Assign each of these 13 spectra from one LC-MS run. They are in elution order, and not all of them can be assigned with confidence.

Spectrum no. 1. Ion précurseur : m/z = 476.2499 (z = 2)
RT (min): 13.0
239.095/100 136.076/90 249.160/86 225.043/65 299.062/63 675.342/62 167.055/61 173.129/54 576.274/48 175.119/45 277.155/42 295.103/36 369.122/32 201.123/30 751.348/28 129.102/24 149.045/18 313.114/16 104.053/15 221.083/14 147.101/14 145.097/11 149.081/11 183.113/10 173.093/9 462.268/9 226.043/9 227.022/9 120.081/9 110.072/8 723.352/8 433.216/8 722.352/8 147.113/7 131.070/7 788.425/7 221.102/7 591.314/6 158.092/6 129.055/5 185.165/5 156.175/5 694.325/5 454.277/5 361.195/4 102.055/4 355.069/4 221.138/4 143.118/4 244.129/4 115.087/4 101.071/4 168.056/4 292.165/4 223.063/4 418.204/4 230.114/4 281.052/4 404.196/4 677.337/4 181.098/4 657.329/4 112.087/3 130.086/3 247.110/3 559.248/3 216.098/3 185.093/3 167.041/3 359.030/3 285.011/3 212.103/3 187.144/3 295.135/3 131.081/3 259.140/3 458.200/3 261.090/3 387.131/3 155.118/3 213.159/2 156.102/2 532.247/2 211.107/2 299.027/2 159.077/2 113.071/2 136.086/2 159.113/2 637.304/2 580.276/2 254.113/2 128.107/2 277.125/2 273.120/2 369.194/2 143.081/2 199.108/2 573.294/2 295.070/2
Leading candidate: YLVTGGADR (fairly confident)
PTMs: none; Monoisotopic mass: 950.4821 Da; Order not shown by the fragments: T4-G5, A7-D8
Marked peaks: 112.087 is immonium R-NH3 | 136.076 is immonium Y | 158.092 is y1-NH3 | 175.119 is y1 | 216.098 is TGG internal | 249.160 is a2 | 273.120 is y2-NH3 | 277.155 is b2 | 418.204 is y4 | 458.200 is y5-NH3 | 559.248 is y6-NH3 | 576.274 is y6 | 591.314 is b6 | 657.329 is y7-H2O | 675.342 is y7 | 788.425 is y8

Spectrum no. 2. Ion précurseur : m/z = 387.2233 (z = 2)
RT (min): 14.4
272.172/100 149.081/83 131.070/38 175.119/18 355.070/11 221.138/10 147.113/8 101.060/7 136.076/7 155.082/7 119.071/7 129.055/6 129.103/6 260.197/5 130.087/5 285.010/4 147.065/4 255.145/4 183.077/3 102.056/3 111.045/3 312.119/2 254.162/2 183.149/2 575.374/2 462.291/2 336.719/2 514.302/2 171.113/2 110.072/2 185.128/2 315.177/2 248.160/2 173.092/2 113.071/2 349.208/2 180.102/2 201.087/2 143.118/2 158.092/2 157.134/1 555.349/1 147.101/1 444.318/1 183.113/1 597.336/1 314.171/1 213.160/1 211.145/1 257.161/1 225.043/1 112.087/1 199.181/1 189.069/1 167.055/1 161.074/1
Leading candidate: EAEALLK (tentative) / EAEAIIK (doubtful)
I/L variants: identical fragment masses.
Marked peaks (first sequence): 102.056 is a1 | 129.103 is y1-H2O | 130.087 is y1-NH3 | 147.113 is y1 | 173.092 is a2 | 183.077 is b2-H2O | 201.087 is b2 | 260.197 is y2 | 312.119 is b3-H2O | 444.318 is y4 | 555.349 is y5-H2O

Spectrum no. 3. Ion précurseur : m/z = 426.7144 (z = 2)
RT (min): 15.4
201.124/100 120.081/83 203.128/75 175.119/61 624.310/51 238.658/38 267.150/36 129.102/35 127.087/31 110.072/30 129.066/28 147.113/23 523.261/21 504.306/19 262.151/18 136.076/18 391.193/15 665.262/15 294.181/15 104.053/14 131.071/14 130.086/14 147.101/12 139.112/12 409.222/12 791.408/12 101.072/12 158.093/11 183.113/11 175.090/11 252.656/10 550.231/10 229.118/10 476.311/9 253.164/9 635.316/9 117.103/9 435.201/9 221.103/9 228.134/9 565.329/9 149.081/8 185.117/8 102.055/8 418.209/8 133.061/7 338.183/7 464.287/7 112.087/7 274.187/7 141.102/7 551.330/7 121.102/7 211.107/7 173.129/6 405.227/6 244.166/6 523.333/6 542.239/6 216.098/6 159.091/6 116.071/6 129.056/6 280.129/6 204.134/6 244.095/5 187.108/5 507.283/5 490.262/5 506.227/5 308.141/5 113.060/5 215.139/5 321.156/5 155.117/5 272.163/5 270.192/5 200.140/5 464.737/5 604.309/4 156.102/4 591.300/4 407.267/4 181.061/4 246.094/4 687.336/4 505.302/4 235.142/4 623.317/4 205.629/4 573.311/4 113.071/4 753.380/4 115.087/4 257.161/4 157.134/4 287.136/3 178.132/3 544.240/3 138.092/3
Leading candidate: DLTNAYR (leaning)
Marked peaks: 112.087 is immonium R-NH3 | 136.076 is immonium Y | 158.093 is y1-NH3 | 175.119 is y1 | 201.124 is a2 | 211.107 is b2-H2O | 229.118 is b2 | 287.136 is TNA internal | 321.156 is y2-NH3 | 338.183 is y2 | 409.222 is y3 | 523.261 is y4 | 624.310 is y5

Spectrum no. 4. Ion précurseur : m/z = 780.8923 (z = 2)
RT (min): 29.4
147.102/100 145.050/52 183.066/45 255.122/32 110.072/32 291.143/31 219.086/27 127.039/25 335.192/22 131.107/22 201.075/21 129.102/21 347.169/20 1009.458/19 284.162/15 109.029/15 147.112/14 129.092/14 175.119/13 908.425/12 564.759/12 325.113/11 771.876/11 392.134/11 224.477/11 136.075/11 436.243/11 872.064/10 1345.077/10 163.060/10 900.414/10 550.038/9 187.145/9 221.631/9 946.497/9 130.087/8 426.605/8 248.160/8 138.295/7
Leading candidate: ITSLHTEDDLTSTK (fairly confident)
PTMs: none; Monoisotopic mass: 1559.7679 Da; Order not shown by the fragments: I1-H5, E7-L10
Marked peaks: 110.072 is immonium H | 129.102 is y1-H2O | 130.087 is y1-NH3 | 147.112 is y1 | 187.145 is a2 | 248.160 is y2 | 284.162 is b3-H2O | 335.192 is y3 | 436.243 is y4 | 564.759 is y10-H2O++ | 771.876 is prec-H2O++ | 908.425 is y8 | 1009.458 is y9

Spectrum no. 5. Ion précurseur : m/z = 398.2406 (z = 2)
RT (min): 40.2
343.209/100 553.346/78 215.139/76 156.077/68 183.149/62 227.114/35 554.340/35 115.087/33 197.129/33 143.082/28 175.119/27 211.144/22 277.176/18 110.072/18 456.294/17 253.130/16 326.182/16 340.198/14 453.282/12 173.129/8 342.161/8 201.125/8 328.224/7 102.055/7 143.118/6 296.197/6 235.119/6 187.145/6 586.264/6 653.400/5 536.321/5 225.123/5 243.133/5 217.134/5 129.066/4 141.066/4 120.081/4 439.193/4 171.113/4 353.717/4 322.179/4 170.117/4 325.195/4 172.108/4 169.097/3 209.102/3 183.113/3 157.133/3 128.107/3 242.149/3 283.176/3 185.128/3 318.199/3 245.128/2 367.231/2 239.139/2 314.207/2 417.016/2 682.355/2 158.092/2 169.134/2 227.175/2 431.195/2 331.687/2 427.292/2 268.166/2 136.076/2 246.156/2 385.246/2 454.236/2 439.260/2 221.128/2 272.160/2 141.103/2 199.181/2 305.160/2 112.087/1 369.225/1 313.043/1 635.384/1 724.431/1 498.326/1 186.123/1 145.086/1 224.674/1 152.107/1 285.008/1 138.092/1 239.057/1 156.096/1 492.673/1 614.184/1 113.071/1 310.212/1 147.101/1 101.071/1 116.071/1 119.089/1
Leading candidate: ELPLPAR (fairly confident)
PTMs: none; Monoisotopic mass: 794.4650 Da; Order not shown by the fragments: E1-L2
Marked peaks: 102.055 is a1 | 112.087 is immonium R-NH3 | 158.092 is y1-NH3 | 175.119 is y1 | 215.139 is a2 | 225.123 is b2-H2O | 243.133 is b2 | 246.156 is y2 | 277.176 is y5++ | 322.179 is b3-H2O | 326.182 is y3-NH3 | 343.209 is y3 | 456.294 is y4 | 536.321 is y5-NH3 | 553.346 is y5

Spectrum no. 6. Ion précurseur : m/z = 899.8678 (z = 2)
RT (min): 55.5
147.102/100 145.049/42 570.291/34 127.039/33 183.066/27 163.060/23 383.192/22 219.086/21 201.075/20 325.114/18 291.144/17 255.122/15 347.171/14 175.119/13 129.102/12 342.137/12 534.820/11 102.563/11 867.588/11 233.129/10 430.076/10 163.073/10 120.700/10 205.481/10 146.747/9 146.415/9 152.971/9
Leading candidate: none found

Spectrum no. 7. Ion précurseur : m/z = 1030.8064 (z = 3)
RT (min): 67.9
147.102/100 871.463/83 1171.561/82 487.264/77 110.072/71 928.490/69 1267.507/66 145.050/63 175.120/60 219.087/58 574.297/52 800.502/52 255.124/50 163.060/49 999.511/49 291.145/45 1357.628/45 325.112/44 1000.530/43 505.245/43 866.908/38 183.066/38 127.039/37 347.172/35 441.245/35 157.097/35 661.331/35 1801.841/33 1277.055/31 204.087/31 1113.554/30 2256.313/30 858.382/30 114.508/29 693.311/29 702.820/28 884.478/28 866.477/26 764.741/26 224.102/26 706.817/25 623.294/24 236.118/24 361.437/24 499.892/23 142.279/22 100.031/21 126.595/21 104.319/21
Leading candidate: no peptide assigned

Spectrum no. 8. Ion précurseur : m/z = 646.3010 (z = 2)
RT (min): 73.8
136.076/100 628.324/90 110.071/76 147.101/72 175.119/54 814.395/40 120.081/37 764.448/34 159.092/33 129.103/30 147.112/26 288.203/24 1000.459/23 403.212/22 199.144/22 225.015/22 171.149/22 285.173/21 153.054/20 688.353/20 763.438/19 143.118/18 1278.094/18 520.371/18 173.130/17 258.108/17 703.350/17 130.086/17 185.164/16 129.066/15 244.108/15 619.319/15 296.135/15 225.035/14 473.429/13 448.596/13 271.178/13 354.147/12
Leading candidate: AGYGEWPQPMR (fairly confident)
PTMs: none; Monoisotopic mass: 1290.5815 Da; Order not shown by the fragments: A1-G2, G4-E5, P7-Q8, P9-M10
Marked peaks: 129.066 is b2 | 136.076 is immonium Y | 159.092 is immonium W | 175.119 is y1 | 403.212 is y3 | 628.324 is y5 | 814.395 is y6 | 1000.459 is y8

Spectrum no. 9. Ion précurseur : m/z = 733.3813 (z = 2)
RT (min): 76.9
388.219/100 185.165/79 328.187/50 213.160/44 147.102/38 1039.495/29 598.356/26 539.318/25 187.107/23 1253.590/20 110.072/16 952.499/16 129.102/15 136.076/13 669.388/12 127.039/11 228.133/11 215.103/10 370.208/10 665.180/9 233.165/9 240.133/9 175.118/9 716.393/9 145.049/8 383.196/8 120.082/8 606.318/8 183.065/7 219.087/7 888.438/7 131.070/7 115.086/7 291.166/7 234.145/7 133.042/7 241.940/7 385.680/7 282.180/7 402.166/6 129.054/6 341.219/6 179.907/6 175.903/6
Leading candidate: no peptide assigned

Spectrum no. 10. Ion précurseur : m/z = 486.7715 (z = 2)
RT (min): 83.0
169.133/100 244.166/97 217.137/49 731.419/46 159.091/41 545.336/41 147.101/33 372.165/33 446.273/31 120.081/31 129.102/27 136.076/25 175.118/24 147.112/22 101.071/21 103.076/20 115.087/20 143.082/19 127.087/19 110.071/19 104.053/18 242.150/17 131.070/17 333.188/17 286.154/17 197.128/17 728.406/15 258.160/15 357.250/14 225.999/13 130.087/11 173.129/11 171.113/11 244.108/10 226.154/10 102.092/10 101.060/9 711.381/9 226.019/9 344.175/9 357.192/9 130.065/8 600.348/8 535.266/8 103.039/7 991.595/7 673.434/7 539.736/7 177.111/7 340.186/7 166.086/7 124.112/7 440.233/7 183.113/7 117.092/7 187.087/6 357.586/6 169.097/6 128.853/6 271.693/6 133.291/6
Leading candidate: none found

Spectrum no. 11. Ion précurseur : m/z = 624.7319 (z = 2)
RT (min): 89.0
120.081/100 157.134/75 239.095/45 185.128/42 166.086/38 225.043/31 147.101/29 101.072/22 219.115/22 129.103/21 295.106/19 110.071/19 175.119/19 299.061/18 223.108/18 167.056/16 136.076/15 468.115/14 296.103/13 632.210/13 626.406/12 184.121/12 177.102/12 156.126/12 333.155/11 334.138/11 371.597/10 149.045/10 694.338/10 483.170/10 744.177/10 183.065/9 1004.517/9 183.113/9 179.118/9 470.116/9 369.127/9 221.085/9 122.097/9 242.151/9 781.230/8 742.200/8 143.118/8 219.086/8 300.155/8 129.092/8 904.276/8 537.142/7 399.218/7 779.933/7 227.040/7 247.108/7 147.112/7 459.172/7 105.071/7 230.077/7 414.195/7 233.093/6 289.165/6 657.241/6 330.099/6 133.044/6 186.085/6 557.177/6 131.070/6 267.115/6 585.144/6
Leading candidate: no peptide assigned

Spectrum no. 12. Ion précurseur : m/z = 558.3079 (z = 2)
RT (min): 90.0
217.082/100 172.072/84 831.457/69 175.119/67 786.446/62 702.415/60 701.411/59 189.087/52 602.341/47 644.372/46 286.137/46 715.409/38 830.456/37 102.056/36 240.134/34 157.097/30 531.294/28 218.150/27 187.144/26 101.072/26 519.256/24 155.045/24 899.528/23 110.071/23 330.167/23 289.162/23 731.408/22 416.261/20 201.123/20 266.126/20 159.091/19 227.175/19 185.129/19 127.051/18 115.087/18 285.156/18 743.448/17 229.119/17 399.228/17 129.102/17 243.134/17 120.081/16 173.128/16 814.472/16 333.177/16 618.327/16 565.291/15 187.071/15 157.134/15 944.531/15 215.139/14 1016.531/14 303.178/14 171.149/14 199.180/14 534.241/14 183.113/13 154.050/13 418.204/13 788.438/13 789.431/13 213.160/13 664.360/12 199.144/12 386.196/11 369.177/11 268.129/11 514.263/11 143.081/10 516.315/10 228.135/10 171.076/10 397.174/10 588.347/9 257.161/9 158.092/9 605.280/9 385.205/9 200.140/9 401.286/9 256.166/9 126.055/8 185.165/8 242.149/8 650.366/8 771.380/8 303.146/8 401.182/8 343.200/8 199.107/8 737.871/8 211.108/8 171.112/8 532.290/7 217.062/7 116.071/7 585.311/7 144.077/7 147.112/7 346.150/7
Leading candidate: VGEVLVWDAK (fairly confident)
PTMs: none; Monoisotopic mass: 1114.6023 Da; Order not shown by the fragments: none
Marked peaks: 102.056 is immonium E | 129.102 is a2 | 147.112 is y1 | 157.097 is b2 | 159.091 is immonium W | 200.140 is y2-H2O | 201.123 is y2-NH3 | 218.150 is y2 | 268.129 is b3-H2O | 286.137 is b3 | 333.177 is y3 | 385.205 is b4 | 519.256 is y4 | 618.327 is y5 | 731.408 is y6 | 1016.531 is y9
Likely co-fragmented peptide: SEIAALLENR/2 at m/z 558.31, with 175.119 is y1 | 217.082 is b2 | 289.162 is y2 | 330.167 is b3 | 418.204 is y3 | 644.372 is y5 | 715.409 is y6 | 786.446 is y7 | 899.528 is y8

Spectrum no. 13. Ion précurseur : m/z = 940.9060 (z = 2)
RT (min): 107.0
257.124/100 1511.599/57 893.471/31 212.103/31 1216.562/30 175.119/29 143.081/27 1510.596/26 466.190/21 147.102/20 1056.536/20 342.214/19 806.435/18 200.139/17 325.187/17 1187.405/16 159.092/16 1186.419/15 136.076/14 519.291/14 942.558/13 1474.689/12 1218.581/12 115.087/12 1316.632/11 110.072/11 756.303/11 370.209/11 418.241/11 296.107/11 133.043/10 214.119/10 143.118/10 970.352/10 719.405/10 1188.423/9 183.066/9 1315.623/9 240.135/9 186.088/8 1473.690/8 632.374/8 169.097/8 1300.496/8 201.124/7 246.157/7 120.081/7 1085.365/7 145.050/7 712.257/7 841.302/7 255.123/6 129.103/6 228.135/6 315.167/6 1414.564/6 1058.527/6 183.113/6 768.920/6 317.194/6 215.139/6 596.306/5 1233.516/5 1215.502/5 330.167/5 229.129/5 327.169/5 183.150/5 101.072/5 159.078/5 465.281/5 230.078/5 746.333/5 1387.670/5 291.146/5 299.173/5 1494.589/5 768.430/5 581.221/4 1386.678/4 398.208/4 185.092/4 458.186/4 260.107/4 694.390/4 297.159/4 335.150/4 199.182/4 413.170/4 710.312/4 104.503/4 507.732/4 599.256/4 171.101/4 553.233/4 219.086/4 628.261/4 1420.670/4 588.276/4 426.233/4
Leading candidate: no peptide assigned

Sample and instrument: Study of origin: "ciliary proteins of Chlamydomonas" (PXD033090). Organism(s): Chlamydomonas reinhardtii. Proteins were digested with trypsin. MS instrument: Q Exactive HF | fragmentation: HCD.